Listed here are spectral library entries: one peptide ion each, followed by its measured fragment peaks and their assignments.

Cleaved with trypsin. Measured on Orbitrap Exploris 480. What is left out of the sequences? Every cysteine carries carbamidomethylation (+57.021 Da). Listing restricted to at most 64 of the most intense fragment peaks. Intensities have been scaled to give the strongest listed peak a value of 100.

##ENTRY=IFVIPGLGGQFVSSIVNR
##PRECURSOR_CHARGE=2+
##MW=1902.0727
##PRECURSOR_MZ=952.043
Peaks
120.081 1 <Imm-F>,
155.081 1 <internal PG>,
233.165 4 <a2>,
261.160 21 <b2>,
268.166 1 <internal IPG>,
360.228 16 <b3>,
445.317 1,
675.378 4 <y6>,
756.404 1,
774.446 3 <y7>,
921.514 4 <y8>,
1049.569 1 <y9>,
1106.595 3 <y10>,
1163.616 13 <y11>,
1276.702 2 <y12>,
1333.723 4 <y13>,
1412.766 3 <y14-H2O>,
1413.753 5 <y14-NH3>,
1430.775 100 <y14>,
1543.866 5 <y15>
//
Match probability: 99%

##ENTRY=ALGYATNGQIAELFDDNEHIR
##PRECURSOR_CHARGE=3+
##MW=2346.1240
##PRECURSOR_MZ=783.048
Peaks
120.081 10 <Imm-F>,
136.076 21 <Imm-Y>,
157.133 39 <a2>,
173.128 17,
175.119 12 <y1>,
185.129 19 <b2>,
193.097 16 <internal GY-CO>,
198.088 6 <internal TN-H2O>,
201.123 14,
216.098 13 <internal TN>,
221.092 12 <internal GY>,
242.150 14 <b3>,
246.157 4,
288.203 4 <y2>,
292.130 10 <internal GYA>,
300.131 5 <internal NGQ>,
311.171 4,
315.167 6,
329.182 6,
363.165 4,
377.219 8,
398.204 17,
401.178 4 <internal TNGQ>,
416.214 12,
425.262 8 <y3>,
488.285 4,
501.303 5,
511.288 10,
529.297 4,
668.348 14 <y5>,
704.357 20,
765.387 6,
775.394 29,
791.401 5,
876.418 6 <b9>,
886.431 9,
898.400 34 <y7>,
903.452 39,
935.498 4,
936.444 4 <y16^2+>,
938.472 6,
1034.493 38,
1035.496 100,
1045.469 70 <y8>,
1053.500 7 <y18^2+>,
1062.591 5,
1110.522 18,
1147.578 9,
1148.580 38,
1158.554 49 <y9>,
1248.626 4,
1249.628 20,
1273.595 8,
1287.596 38 <y10>,
1341.617 4 <y11-NH3>,
1345.641 8,
1358.634 78 <y11>,
1363.669 13,
1471.715 30 <y12>,
1599.774 4 <y13>,
1656.797 8 <y14>,
1854.863 4 <y16-NH3>,
1924.914 5 <y17-H2O>,
2163.007 6 <y19>
//
Match probability: 99%

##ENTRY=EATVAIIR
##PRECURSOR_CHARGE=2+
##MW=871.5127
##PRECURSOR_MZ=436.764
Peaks
110.071 3,
120.081 12,
129.102 5,
130.086 2,
136.076 3,
141.066 4,
143.118 2,
147.113 2,
155.081 6,
155.118 3,
157.134 1 <internal AI-CO>,
158.092 5 <y1-NH3>,
159.076 2,
173.092 14 <a2>,
173.128 12 <internal TV-CO>,
175.119 17 <y1>,
183.076 6 <b2-H2O>,
183.113 2 <internal TV-H2O>,
185.129 1 <internal AI>,
185.165 4,
186.087 3,
187.071 2,
199.180 5 <internal II-CO>,
201.087 6 <b2>,
201.124 3 <internal TV>,
213.160 2,
227.175 2 <internal II>,
235.108 2,
238.119 2,
249.124 2,
256.130 2,
266.114 4,
271.177 7 <y2-NH3>,
272.161 2 <internal ATV>,
284.124 8 <b3-H2O>,
288.203 12 <y2>,
302.134 2 <b3>,
337.187 17,
355.198 5,
363.237 2 <y7-H2O^2+>,
365.182 3,
383.192 5 <b4-H2O>,
384.261 2 <y3-NH3>,
401.287 22 <y3>,
409.219 9,
454.230 2 <b5-H2O>,
455.298 1 <y4-NH3>,
472.324 100 <y4>,
516.313 6,
520.250 2,
538.262 10,
571.392 33 <y5>,
628.404 2,
641.335 2,
646.379 3,
647.335 2,
661.344 11,
672.440 37 <y6>,
685.330 9,
686.419 10,
743.478 6 <y7>,
760.417 4,
767.440 3,
800.353 4
//
Match probability: 99%

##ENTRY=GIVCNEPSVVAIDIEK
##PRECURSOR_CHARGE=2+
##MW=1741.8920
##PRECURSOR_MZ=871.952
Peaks
117.102 3,
129.102 3 <y1-H2O>,
133.043 6 <Imm-C(cam)>,
143.118 10 <a2>,
147.113 3 <y1>,
171.113 11 <b2>,
225.160 2,
232.112 4 <internal VC-CO>,
244.094 3 <internal NE>,
258.145 3 <y2-H2O>,
260.107 8 <internal VC>,
270.182 8 <b3>,
275.081 9 <internal CN>,
276.156 4 <y2>,
284.161 3 <internal PSV>,
300.155 2 <internal AID>,
312.156 5,
331.144 2,
374.149 4 <internal VCN>,
383.229 4 <internal PSVV>,
387.096 2,
389.239 4 <y3>,
399.224 2 <internal VAID>,
404.123 12 <internal CNE>,
425.240 4,
436.219 2,
436.256 2,
444.119 2,
446.297 2,
454.266 7 <internal PSVVA>,
494.261 2,
503.192 5 <internal VCNE>,
504.266 17 <y4>,
513.272 2,
525.310 2,
527.229 3 <b5-NH3>,
557.202 2,
567.350 4 <internal PSVVAI>,
617.350 9 <y5>,
628.276 3,
656.270 5 <b6-NH3>,
658.377 8,
659.380 23,
673.297 6 <b6>,
682.377 12,
688.387 20 <y6>,
787.456 16 <y7>,
795.461 3,
886.523 4 <y8>,
924.504 3,
973.557 8 <y9>,
1052.601 3 <y10-H2O>,
1070.609 100 <y10>,
1177.595 2,
1181.643 5 <y11-H2O>,
1199.652 14 <y11>,
1296.671 3 <y12-NH3>,
1313.695 18 <y12>,
1337.625 2,
1455.721 2 <y13-H2O>,
1456.701 3 <y13-NH3>,
1473.724 14 <y13>,
1484.696 3,
1572.792 2 <y14>
//
Match probability: 99%